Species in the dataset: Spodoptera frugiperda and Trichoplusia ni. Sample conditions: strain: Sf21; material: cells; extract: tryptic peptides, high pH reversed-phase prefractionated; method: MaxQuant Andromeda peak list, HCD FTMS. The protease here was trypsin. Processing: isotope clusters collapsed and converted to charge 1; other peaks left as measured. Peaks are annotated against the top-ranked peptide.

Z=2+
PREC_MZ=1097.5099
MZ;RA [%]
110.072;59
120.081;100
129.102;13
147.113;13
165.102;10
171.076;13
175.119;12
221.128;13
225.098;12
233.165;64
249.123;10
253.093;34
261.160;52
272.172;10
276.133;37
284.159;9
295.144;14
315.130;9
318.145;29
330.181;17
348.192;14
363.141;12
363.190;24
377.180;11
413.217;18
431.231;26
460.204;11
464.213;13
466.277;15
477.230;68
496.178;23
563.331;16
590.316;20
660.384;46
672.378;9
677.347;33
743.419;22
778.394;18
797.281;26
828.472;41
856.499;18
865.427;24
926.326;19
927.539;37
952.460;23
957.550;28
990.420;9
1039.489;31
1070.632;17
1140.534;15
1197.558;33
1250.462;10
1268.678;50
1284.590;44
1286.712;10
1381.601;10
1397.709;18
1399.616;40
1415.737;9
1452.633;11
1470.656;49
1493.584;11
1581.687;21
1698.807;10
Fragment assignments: 147.113 is y1, 363.190 is y3, 477.230 is y4, 590.316 is y5, 677.347 is y6, 778.394 is y7, 865.427 is y8, 952.460 is y9, 1039.489 is y10, 1140.534 is y11, 1197.558 is y12, 1284.590 is y13, 1399.616 is y14, 1470.656 is y15, 261.160 is b2, 348.192 is b3, 129.102 is y1-H2O, 460.204 is y4-NH3, 1381.601 is y14-H2O, 1452.633 is y15-H2O, 1581.687 is y16-NH3, 330.181 is b3-H2O, 431.231 is b4-H2O, 233.165 is a2, 221.128 is internal TF-CO, 249.123 is internal TF, 276.133 is internal FQ, 315.130 is internal QAD, 377.180 is internal TFQ, 464.213 is internal STFQ, 120.081 is Imm-F
Proposed sequence: FLSTFQADSGTSSSTSINSEK
Conf.: near certain, 99%
Other contenders: none in contention
Mass error: -1.0 ppm
Measured neutral mass: 2193.005 Da
Residues the ladder does not order: F1-L2, T4-Q6, S19-E20